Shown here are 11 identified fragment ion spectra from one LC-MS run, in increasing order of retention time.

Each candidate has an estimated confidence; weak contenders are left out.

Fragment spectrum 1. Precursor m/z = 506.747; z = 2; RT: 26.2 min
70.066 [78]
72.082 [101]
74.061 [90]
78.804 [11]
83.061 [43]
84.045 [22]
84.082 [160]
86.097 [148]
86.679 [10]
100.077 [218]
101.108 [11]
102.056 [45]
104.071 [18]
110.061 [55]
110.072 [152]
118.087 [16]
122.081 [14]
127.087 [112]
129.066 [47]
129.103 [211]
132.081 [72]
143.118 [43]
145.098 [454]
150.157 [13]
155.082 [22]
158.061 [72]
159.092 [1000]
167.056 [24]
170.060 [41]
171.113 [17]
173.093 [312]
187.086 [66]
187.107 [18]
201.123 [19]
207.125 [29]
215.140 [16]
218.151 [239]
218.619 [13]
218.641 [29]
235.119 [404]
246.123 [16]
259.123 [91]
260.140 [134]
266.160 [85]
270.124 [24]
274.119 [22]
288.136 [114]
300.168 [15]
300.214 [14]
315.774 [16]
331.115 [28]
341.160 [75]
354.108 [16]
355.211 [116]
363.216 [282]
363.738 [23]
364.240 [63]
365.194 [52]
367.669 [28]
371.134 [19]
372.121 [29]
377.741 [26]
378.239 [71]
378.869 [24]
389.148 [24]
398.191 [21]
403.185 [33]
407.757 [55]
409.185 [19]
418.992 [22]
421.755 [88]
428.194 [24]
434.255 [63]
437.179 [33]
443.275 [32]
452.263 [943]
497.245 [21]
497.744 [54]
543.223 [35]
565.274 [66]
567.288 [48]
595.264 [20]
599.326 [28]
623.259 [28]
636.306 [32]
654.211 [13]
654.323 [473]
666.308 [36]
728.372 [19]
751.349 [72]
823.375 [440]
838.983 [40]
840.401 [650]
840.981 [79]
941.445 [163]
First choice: ATWSDPHKA
Est. probability: 0.99
Theoretical neutral mass: 1011.4774 Da | Observed mass: 1011.479 Da
Interpreted peaks:
ion	m/z
y2	218.151
y3	355.211
y4	452.263
y5	567.288
y6	654.323
y7	840.401
y8	941.445
b2	173.093
y2-NH3	201.123
y4-H2O	434.255
y6-H2O	636.306
y7-NH3	823.375
b2-H2O	155.082
b3-H2O	341.160
b4-H2O	428.194
b5-H2O	543.223
a2	145.098
precursor-H2O^2+	497.744
int(PH-CO)	207.125
int(PH)	235.119
int(WS-CO)	246.123
int(TW-CO)	260.140
int(HK)	266.160
int(TW-H2O)	270.124
int(WS)	274.119
int(TW)	288.136
int(PHK)	363.216
int(WSD-H2O)	371.134
int(WSD)	389.148
int(SDPH)	437.179
immonium P	70.066
immonium T	74.061
immonium K-NH3	84.082
immonium K	101.108
immonium H	110.072
immonium W	159.092

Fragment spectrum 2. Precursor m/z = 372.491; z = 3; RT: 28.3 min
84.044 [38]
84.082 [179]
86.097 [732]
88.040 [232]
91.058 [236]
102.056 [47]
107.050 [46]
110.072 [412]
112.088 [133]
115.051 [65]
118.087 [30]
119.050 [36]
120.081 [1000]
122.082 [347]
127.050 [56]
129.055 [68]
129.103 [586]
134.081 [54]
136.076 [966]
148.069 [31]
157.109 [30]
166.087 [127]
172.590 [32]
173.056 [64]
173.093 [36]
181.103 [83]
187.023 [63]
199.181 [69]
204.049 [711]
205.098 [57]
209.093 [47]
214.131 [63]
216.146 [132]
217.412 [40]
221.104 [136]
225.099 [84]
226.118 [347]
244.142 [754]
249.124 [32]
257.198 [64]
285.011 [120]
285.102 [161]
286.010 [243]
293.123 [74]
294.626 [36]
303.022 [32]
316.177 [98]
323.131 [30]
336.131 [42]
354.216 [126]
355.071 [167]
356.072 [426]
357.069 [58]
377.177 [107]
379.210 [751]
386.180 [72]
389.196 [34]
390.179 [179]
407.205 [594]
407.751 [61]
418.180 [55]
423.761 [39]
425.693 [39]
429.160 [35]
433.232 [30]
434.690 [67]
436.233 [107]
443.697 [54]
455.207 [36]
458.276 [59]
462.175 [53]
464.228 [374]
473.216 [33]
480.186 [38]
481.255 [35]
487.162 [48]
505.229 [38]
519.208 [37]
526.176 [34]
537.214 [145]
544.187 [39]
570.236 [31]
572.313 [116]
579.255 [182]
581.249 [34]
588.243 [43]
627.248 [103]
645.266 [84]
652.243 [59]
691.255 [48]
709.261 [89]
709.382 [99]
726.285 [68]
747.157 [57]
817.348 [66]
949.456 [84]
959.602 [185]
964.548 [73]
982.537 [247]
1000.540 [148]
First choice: RSYGDM[Oxidation]HSF
Est. probability: 0.99
Theoretical neutral mass: 1114.4502 Da | Observed mass: 1114.451 Da
Interpreted peaks:
ion	m/z
y1	166.087
y3	390.179
y4	537.214
y5	652.243
y6	709.261
y8^2+	480.186
b2	244.142
b3	407.205
b4	464.228
b5	579.255
b6	726.285
y4-CH4SO	473.216
y4-H2O	519.208
y5-CH4SO	588.243
y6-CH4SO	645.266
y6-H2O	691.255
b3-H2O	389.196
a2	216.146
a3	379.210
a4	436.233
int(GD)	173.056
int(HS)	225.099
int(M[Oxidation]H)	285.102
int(DM[Oxidation]HS)	487.162
immonium D	88.040
immonium H	110.072
immonium R-NH3	112.088
immonium F	120.081
immonium Y	136.076

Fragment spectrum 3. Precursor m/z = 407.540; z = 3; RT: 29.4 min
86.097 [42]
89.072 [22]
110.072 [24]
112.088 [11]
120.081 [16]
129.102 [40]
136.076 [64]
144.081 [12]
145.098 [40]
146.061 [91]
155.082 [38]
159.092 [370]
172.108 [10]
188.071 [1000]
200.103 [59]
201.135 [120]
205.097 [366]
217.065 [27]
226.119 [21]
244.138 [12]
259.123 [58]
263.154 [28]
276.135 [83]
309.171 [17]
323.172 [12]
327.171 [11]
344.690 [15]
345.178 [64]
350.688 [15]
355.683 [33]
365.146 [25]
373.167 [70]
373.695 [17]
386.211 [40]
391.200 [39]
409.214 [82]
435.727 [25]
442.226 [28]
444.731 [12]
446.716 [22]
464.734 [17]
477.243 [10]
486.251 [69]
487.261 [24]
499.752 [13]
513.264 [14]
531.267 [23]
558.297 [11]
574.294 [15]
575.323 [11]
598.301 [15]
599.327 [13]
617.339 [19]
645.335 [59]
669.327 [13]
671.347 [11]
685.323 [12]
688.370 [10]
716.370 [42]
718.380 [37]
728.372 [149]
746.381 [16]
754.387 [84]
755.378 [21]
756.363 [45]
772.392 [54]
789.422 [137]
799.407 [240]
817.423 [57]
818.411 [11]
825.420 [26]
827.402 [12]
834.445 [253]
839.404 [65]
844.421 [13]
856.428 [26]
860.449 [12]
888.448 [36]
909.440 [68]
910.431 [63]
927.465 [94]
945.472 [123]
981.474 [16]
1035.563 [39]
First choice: RSKDSATAQAW
Est. probability: 0.99
Theoretical neutral mass: 1219.5945 Da | Observed mass: 1219.598 Da
Interpreted peaks:
ion	m/z
y1	205.097
y2	276.135
b2	244.138
b4	487.261
b5	574.294
b6	645.335
b6^2+	323.172
b7	746.381
b7^2+	373.695
b8	817.423
b8^2+	409.214
b9	945.472
b7-H2O	728.372
b8-H2O	799.407
b9-H2O	927.465
b9-NH3^2+	464.734
b10-H2O^2+	499.752
a6	617.339
a8	789.422
immonium R-NH3	112.088
immonium W	159.092

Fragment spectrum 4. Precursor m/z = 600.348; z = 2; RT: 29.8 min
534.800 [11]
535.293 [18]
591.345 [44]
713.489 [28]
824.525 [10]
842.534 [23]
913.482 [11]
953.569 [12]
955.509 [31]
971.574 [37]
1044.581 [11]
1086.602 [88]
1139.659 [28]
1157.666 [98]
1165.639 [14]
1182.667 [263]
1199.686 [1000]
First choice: VEEERRRLI
Est. probability: 0.90
Theoretical neutral mass: 1198.6782 Da | Observed mass: 1198.681 Da
Interpreted peaks:
ion	m/z
y5	713.489
y6	842.534
y7	971.574
b7	955.509
b8^2+	534.800
y6-H2O	824.525
y7-H2O	953.569
precursor-H2O^2+	591.345
precursor	1199.686

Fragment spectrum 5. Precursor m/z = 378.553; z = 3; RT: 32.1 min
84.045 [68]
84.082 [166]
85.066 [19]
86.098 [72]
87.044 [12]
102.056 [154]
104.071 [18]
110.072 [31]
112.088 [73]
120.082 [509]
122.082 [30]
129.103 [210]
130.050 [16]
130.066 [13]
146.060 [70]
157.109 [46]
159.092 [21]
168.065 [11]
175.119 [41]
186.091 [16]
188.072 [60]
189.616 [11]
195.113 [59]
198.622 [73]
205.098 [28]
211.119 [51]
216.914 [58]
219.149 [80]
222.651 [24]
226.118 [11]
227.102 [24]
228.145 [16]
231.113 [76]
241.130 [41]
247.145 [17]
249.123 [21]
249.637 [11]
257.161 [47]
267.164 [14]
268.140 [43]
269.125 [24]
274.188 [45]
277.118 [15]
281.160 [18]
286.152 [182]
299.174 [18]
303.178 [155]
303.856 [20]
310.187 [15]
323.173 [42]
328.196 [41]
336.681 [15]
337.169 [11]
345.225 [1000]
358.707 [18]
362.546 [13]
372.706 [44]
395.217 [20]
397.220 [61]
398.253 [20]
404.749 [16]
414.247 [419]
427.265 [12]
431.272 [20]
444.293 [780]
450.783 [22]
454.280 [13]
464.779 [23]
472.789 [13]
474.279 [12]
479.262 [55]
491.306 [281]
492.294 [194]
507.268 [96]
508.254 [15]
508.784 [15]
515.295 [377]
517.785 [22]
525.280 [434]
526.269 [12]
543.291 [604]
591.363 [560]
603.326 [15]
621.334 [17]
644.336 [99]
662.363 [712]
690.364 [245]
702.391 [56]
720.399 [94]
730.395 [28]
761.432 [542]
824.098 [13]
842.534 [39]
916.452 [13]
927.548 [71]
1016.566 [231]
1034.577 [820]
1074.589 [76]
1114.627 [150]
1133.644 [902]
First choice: REKEFVARV
Est. probability: 0.99
Theoretical neutral mass: 1132.6353 Da | Observed mass: 1132.637 Da
Interpreted peaks:
ion	m/z
y2	274.188
y3	345.225
y4	444.293
y4^2+	222.651
y5	591.363
y6	720.399
b2	286.152
b3	414.247
b4	543.291
b5	690.364
b6^2+	395.217
b8	1016.566
b8^2+	508.784
y2-NH3	257.161
y3-NH3	328.196
y4-NH3	427.265
y6-H2O	702.391
b2-H2O	268.140
b2-NH3	269.125
b3-NH3	397.220
b3-H2O^2+	198.622
b4-H2O	525.280
b5-H2O^2+	336.681
b5-NH3^2+	337.169
a4	515.295
a5	662.363
precursor	1133.644
int(FV-CO)	219.149
int(AR)	228.145
int(FV)	247.145
int(EF-CO)	249.123
int(EF)	277.118
immonium E-H2O	84.045
immonium K-NH3	84.082
immonium E	102.056
immonium R-NH3	112.088
immonium F	120.082

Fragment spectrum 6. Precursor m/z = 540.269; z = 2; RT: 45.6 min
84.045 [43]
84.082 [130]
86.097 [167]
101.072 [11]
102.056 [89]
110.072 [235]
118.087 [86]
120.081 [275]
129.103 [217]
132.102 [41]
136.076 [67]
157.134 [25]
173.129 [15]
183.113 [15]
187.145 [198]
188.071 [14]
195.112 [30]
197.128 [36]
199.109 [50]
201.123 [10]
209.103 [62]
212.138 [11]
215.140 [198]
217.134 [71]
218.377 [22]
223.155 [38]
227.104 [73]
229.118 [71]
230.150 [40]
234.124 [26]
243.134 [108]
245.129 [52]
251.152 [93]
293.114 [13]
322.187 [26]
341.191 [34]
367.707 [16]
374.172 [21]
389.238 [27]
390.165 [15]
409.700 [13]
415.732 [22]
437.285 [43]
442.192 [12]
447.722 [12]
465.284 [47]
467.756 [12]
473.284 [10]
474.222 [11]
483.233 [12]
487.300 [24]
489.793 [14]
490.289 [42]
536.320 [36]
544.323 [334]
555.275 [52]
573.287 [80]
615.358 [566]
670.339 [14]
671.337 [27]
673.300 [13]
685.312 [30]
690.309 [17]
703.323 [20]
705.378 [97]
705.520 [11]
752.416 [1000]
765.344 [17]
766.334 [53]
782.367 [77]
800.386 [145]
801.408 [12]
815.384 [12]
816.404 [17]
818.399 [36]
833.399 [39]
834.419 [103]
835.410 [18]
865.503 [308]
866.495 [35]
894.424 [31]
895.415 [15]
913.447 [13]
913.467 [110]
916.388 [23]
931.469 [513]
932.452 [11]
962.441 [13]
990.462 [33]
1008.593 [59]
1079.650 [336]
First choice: KEVESPYEV
Est. probability: 0.90
Theoretical neutral mass: 1078.5183 Da | Observed mass: 1078.523 Da
Interpreted peaks:
ion	m/z
y1	118.087
b5	573.287
b6	670.339
b7	833.399
b8	962.441
y2-H2O	229.118
b5-H2O	555.275
b7-H2O	815.384
a2	230.150
immonium E-H2O	84.045
immonium K-NH3	84.082
immonium E	102.056
immonium Y	136.076

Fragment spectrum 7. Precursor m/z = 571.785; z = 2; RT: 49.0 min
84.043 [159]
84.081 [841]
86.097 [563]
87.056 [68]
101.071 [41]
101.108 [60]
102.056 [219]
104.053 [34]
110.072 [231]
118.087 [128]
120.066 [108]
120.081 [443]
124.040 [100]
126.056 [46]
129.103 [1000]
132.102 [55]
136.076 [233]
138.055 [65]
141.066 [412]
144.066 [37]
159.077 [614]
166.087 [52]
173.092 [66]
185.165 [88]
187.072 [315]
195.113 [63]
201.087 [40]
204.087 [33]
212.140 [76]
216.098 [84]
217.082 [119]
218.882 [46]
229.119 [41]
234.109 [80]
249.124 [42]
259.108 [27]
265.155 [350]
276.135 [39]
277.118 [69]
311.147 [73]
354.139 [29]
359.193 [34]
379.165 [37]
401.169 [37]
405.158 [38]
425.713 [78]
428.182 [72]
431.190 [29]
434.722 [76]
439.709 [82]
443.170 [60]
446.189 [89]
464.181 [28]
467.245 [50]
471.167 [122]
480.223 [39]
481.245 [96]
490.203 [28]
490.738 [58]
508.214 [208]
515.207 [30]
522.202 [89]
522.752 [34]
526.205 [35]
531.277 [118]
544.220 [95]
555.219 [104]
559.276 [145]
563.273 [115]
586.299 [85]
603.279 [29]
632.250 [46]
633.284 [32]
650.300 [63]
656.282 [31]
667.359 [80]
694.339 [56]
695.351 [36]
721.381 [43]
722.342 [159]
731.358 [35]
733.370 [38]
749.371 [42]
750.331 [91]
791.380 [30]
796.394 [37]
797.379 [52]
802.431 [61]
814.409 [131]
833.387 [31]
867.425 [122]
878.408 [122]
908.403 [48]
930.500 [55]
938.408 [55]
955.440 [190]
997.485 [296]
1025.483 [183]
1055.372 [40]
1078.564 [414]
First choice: KM[Oxidation]MDKVEFV
Est. probability: 0.99
Theoretical neutral mass: 1141.5512 Da | Observed mass: 1141.555 Da
Interpreted peaks:
ion	m/z
y1	118.087
y2	265.155
y7	867.425
b2	276.135
b4	522.202
b5	650.300
b6	749.371
b7	878.408
b7^2+	439.709
b8	1025.483
b2-CH4SO	212.140
b2-NH3	259.108
b5-CH4SO	586.299
b5-NH3	633.284
b6-H2O	731.358
b7-CH4SO	814.409
b7-NH3^2+	431.190
a1	101.108
a8	997.485
precursor-NH3^2+	563.273
immonium E-H2O	84.043
immonium K-NH3	84.081
immonium E	102.056
immonium M	104.053
immonium F	120.081

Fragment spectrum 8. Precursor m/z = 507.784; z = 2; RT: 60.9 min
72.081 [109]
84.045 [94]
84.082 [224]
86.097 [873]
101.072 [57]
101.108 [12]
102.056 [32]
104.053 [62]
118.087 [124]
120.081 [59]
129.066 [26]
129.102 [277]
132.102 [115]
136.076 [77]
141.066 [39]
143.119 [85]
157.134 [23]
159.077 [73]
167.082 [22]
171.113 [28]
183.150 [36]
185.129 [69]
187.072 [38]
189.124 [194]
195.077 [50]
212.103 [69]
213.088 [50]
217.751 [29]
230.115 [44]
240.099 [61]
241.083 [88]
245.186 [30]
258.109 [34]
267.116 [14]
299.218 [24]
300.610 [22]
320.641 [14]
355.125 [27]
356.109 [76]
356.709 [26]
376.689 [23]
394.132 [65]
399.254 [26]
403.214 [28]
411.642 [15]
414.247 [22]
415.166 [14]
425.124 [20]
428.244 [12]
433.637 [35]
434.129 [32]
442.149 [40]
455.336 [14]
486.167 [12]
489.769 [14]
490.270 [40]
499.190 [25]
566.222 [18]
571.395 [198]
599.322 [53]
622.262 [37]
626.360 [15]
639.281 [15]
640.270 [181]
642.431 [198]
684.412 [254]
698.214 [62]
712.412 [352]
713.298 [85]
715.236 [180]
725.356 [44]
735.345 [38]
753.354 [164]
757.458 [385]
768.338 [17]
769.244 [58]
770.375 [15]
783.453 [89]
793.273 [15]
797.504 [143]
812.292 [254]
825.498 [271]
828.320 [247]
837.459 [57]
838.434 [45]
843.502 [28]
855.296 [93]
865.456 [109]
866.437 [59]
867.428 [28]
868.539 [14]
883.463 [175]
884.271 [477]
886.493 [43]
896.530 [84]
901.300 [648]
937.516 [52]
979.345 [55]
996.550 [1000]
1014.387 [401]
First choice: QEDAGRILI
Est. probability: 0.99
Theoretical neutral mass: 1013.5506 Da | Observed mass: 1013.553 Da
Interpreted peaks:
ion	m/z
y1	132.102
y2	245.186
y5	571.395
y6	642.431
y7	757.458
y8	886.493
b2	258.109
b7	770.375
b8	883.463
b2-H2O	240.099
b2-NH3	241.083
b3-H2O	355.125
b3-NH3	356.109
b6-H2O	639.281
b6-NH3	640.270
b6-NH3^2+	320.641
b7-NH3	753.354
b7-H2O^2+	376.689
b8-H2O	865.456
b8-NH3	866.437
a1	101.072
a2	230.115
immonium E-H2O	84.045
immonium L/I	86.097
immonium E	102.056

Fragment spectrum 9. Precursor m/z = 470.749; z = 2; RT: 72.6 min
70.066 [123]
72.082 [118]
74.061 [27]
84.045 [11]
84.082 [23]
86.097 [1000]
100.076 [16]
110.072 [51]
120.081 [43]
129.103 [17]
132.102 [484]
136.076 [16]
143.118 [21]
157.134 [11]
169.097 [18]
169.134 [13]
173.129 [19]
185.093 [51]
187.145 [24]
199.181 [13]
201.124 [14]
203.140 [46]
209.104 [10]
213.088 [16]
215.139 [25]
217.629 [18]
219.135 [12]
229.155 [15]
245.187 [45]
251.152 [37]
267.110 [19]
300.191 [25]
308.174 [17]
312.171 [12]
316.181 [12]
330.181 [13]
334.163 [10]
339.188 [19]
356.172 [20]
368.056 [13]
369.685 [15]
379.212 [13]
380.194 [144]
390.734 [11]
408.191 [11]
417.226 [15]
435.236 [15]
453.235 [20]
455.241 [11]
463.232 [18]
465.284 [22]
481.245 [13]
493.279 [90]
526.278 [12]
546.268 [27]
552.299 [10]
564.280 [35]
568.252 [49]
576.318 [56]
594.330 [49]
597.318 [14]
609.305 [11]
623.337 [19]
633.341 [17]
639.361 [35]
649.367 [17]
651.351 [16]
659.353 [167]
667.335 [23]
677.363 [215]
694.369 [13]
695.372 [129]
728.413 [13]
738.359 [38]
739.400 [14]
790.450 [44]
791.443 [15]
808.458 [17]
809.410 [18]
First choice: DPFAHVAAL
Est. probability: 0.95
Theoretical neutral mass: 939.4814 Da | Observed mass: 939.483 Da
Interpreted peaks:
ion	m/z
y1	132.102
y2	203.140
y7	728.413
b2	213.088
b5	568.252
b6^2+	334.163
b7	738.359
b7^2+	369.685
a2	185.093
int(AH)	209.104
int(AHV)	308.174
int(FAH)	356.172
int(AHVA)	379.212
int(FAHV)	455.241
int(PFAHV)	552.299
int(PFAHVA)	623.337
immonium P	70.066
immonium V	72.082
immonium L/I	86.097
immonium H	110.072
immonium F	120.081

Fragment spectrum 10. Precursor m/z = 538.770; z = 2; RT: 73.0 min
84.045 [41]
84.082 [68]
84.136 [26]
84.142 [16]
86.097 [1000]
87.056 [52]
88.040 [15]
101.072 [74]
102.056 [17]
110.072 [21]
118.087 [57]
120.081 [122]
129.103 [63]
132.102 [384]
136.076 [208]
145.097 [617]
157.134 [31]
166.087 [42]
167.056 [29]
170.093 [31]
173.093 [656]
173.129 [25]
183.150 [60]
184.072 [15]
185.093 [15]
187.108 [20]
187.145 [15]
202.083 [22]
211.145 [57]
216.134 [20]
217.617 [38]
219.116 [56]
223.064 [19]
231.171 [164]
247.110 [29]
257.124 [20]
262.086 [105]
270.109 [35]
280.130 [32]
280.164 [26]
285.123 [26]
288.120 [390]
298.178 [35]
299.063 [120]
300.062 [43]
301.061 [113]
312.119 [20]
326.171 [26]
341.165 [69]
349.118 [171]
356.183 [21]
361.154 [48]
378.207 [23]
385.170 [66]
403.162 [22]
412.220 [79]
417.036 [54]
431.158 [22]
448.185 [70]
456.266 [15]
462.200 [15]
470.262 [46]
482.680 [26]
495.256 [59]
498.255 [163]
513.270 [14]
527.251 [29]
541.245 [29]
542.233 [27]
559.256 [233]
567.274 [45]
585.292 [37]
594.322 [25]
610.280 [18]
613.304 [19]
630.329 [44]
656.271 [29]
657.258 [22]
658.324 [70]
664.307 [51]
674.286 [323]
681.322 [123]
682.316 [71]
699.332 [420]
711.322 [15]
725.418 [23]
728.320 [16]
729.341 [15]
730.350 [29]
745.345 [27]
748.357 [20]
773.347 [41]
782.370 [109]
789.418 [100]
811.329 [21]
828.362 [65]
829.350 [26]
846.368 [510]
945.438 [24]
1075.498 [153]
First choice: TADPLSNM[Oxidation]VL
Est. probability: 0.99
Theoretical neutral mass: 1075.5220 Da | Observed mass: 1075.525 Da
Interpreted peaks:
ion	m/z
y1	132.102
y2	231.171
y3	378.207
y7	789.418
b2	173.093
b3	288.120
b4	385.170
b5	498.255
b6	585.292
b7	699.332
b8	846.368
b9	945.438
y7-CH4SO	725.418
b3-H2O	270.109
b6-H2O	567.274
b7-H2O	681.322
b8-CH4SO	782.370
b8-H2O	828.362
b8-NH3	829.350
a2	145.097
a5	470.262
int(PL-CO)	183.150
int(SN-H2O)	184.072
int(SN)	202.083
int(PL)	211.145
int(M[Oxidation]V-CO)	219.116
int(M[Oxidation]V)	247.110
int(NM[Oxidation])	262.086
int(PLS-H2O)	280.164
int(PLS)	298.178
int(DPL)	326.171
int(SNM[Oxidation])	349.118
int(NM[Oxidation]V)	361.154
int(PLSN)	412.220
int(SNM[Oxidation]V)	448.185
int(LSNM[Oxidation])	462.200
int(PLSNM[Oxidation])	559.256
int(PLSNM[Oxidation]V)	658.324
immonium L/I	86.097
immonium N	87.056
immonium D	88.040

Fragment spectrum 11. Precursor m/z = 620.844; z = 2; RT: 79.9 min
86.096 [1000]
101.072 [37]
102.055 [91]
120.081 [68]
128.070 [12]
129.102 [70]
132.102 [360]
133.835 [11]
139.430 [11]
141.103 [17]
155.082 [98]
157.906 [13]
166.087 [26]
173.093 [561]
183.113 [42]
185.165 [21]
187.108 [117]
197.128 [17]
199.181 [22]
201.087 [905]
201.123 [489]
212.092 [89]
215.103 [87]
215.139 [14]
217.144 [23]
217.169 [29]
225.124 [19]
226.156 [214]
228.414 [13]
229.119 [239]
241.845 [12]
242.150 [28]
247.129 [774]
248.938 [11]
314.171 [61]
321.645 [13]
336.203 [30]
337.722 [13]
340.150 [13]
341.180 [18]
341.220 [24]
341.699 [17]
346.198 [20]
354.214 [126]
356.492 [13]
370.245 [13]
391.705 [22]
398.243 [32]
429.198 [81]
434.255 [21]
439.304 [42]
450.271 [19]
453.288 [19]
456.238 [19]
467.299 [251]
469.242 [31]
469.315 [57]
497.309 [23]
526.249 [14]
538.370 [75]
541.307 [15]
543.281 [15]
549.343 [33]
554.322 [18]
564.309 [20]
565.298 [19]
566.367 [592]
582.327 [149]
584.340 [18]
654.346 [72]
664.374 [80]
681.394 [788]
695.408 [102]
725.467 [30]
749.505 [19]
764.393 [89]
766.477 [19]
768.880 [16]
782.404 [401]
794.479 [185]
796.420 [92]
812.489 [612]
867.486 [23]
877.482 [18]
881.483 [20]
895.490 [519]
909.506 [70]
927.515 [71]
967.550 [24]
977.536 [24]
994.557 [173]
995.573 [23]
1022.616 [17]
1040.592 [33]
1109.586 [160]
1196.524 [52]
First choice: AEIDPKQLVDI
Est. probability: 0.99
Theoretical neutral mass: 1239.6711 Da | Observed mass: 1239.673 Da
Interpreted peaks:
ion	m/z
y1	132.102
y2	247.129
y3	346.198
y7	812.489
y8	927.515
y9	1040.592
b2	201.087
b3	314.171
b4	429.198
b5	526.249
b6	654.346
b7	782.404
b7^2+	391.705
b8	895.490
b9	994.557
b10	1109.586
y2-H2O	229.119
y7-H2O	794.479
y8-H2O	909.506
b7-H2O	764.393
b8-H2O	877.482
b9-NH3	977.536
a2	173.093
int(VD-CO)	187.108
int(VD)	215.103
int(PK)	226.156
int(QL)	242.150
int(DPK)	341.180
int(QLV)	341.220
int(PKQ)	354.214
int(KQL)	370.245
int(PKQL)	467.299
int(DPKQ)	469.242
int(KQLV)	469.315
int(PKQLV)	566.367
int(PKQLVD)	681.394
immonium L/I	86.096
immonium Q	101.072
immonium E	102.055

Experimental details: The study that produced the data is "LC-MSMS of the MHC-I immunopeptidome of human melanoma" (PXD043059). The sample material stems from Homo sapiens. Conditions of this sample: extract: MHC class I immunoprecipitated peptides. Peptides analyzed as is, no protease digest. Analysis was carried out on orbitrap.